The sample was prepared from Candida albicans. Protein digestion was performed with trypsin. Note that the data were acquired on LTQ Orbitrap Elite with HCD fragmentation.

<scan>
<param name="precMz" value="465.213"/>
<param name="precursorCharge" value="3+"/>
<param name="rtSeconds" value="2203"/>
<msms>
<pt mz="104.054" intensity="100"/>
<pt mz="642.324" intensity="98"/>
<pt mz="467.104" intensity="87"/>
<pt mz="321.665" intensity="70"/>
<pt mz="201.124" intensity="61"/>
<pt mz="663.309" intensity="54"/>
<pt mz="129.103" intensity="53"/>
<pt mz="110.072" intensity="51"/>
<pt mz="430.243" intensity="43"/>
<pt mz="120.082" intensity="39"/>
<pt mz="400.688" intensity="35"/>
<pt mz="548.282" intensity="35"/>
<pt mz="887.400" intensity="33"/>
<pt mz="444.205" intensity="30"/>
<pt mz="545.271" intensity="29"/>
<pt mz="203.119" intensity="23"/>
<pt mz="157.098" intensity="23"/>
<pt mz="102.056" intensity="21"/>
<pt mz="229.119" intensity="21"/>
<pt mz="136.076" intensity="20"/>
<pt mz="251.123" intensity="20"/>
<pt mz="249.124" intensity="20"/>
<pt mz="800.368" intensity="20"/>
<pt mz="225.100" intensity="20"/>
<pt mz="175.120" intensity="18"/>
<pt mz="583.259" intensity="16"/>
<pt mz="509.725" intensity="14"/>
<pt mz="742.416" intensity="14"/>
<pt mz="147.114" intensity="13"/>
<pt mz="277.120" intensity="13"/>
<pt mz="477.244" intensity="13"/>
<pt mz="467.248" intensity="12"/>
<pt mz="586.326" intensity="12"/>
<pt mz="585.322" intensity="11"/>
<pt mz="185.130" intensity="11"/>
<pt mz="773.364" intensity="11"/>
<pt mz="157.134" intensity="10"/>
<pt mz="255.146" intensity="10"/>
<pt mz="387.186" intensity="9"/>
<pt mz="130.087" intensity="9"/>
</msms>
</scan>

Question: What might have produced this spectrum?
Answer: VEFMSHDASNTR
P(correct): 99%

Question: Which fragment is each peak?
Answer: 102.056: E immonium, 104.054: M immonium, 110.072: H immonium, 120.082: F immonium, 175.120: y(1), 201.124: a(2), 225.100: int SH, 229.119: b(2), 249.124: int EF-CO, 277.120: int EF, 400.688: y(7)++, 444.205: y(8)++, 477.244: y(4), 509.725: y(9)++, 548.282: y(5), 583.259: y(10)++, 663.309: y(6), 800.368: y(7), 887.400: y(8)
Another precursor seems to contribute: GVMPDGTPR [z=2] - 157.098: b(2), 430.243: y(4), 545.271: y(5), 642.324: y(6), 773.364: y(7)